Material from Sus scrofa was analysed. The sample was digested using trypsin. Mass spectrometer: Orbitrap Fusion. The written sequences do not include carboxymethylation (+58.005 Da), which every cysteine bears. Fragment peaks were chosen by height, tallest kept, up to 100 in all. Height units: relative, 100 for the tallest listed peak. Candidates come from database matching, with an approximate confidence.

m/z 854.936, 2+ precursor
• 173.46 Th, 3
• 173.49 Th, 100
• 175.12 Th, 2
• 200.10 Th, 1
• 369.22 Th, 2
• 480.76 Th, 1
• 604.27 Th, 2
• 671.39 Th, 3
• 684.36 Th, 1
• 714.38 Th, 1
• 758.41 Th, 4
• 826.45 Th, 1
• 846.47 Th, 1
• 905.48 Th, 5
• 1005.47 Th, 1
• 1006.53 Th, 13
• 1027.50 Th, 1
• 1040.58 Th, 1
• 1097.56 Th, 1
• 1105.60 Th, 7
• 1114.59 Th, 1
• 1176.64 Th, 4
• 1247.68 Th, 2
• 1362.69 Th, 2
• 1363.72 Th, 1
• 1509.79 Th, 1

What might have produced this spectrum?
{"AQFDAAVTFSPSQIAR": "99%"}

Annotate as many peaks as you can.
ion	m/z
y9	1006.53
y10	1105.60
y8	905.48
y7	758.41
y11	1176.64
y6	671.39
y1	175.12
y12	1247.68
b6	604.27
y13	1362.69
b2	200.10
y14	1509.79

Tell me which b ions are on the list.
b2 and b6.